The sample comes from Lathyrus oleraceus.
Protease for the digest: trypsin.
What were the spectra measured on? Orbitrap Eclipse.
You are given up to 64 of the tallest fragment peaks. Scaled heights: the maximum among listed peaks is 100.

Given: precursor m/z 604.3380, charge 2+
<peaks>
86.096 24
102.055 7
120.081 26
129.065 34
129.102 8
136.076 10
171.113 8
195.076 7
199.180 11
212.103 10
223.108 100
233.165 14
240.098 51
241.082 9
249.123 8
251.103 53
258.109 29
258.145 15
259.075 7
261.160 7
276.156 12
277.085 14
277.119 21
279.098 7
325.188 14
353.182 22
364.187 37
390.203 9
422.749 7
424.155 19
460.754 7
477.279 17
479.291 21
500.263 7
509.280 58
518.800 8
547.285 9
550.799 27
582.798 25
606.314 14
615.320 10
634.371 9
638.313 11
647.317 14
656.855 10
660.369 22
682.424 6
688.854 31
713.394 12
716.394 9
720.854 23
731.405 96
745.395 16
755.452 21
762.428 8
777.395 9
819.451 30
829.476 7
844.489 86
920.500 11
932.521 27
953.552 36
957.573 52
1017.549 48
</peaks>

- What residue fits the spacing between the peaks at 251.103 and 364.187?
  gap=113.084; residue=leucine or isoleucine (L/I); residue mass=113.084

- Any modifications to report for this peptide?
  No, nothing to report.

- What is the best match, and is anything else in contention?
  SYLIAIRDEK [0.99]

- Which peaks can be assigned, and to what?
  {"276.156": "y2 +EK", "547.285": "y4 +RD", "660.369": "y5 +I", "731.405": "y6 +A", "844.489": "y7 +I", "422.749": "y7++", "957.573": "y8 +L", "479.291": "y8++", "251.103": "b2 +SY", "364.187": "b3 +L", "932.521": "b8", "129.102": "y1-H2O", "258.145": "y2-H2O", "713.394": "y6-H2O", "223.108": "a2", "86.096": "imm L/I", "102.055": "imm E", "136.076": "imm Y"}

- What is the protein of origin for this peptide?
  Photosystem I reaction center subunit III (KIW84_014646, A0A9D5BNZ7, Pisum sativum), residues 206 to 215; the same sequence is also encoded elsewhere (other genes: 2).

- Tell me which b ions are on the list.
  b2, b3 and b8.

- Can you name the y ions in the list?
  y2, y4, y5, y6, y7 and y8.

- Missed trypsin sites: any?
  The chain stayed uncut after R7, which makes 1.